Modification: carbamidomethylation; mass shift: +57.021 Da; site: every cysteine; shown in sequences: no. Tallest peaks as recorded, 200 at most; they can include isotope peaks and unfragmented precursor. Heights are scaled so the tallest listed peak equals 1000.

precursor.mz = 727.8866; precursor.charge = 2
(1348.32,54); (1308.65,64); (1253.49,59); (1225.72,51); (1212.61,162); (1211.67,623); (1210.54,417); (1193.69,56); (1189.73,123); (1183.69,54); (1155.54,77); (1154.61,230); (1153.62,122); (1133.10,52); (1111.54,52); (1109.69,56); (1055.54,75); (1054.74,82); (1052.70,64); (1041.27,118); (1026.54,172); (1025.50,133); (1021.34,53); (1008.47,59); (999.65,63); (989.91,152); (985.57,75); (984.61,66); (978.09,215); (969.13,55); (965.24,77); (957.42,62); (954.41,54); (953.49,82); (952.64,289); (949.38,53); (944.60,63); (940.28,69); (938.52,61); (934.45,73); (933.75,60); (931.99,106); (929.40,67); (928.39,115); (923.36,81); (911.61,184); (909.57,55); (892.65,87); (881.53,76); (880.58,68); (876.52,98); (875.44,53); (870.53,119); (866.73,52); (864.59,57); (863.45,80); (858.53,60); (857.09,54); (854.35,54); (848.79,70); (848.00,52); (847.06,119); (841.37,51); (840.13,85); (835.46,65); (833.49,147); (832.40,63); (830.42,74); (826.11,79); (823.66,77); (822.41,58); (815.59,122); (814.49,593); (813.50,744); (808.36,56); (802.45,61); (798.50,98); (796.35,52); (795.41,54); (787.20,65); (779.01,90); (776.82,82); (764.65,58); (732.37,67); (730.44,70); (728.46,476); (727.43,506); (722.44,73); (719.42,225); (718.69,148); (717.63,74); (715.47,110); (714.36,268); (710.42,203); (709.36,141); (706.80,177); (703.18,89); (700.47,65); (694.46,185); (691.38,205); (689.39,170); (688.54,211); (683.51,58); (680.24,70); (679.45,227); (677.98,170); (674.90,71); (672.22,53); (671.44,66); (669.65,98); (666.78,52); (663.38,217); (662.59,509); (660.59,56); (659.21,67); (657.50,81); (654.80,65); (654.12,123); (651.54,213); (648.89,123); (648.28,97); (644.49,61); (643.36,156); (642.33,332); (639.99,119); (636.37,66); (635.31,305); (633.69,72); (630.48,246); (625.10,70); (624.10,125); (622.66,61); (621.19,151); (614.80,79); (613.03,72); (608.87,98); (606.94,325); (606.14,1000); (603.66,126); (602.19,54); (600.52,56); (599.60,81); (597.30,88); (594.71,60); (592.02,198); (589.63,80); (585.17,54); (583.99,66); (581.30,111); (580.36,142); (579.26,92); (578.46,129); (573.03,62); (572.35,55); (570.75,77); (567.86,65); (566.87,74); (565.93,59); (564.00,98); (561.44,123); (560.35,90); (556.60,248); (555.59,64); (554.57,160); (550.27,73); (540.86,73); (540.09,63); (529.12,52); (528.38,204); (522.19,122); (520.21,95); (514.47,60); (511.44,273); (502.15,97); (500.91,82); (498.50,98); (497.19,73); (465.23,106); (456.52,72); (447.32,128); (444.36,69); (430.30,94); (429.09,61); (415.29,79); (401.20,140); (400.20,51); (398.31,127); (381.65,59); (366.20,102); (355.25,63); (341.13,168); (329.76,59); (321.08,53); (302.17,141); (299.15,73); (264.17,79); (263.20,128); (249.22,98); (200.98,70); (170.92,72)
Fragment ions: 302.17 (y3); 430.30 (y4); 642.33 (y6); 957.42 (y9); 401.20 (b3); 714.36 (b6); 813.50 (b7); 1025.50 (b9); 1153.62 (b10); 795.41 (b7-H2O); 1008.47 (b9-NH3); 606.14 (y11++ or b11++); 662.59 (b12++ or y12-H2O++); 1210.54 (y11 or b11); 643.36 (y6 iso1); 715.47 (b6 iso1)
Possible peptides:
1. IMRPTDVPDQGLL	99%
Theoretical neutral mass: 1453.7599 Da
Bonds covered: 6 of 12
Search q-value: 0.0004
Neutral mass: 1453.759 Da
Peptide ends: one end was not made by the enzyme
Residues the ladder does not order: I1-R3, T5-D6, P8-D9, G11-L13

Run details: The origin of the sample is Homo sapiens. Sample details: strain: HEK293 Flp-In T-REx; material: centrosome-nucleus complexes; extract: streptavidin pull-down (BioID). Proteins were cut into peptides with trypsin. For these measurements the instrument was Orbitrap Fusion and fragmentation was done by CID. MS2 resolution: low (0.5 m/z tolerance).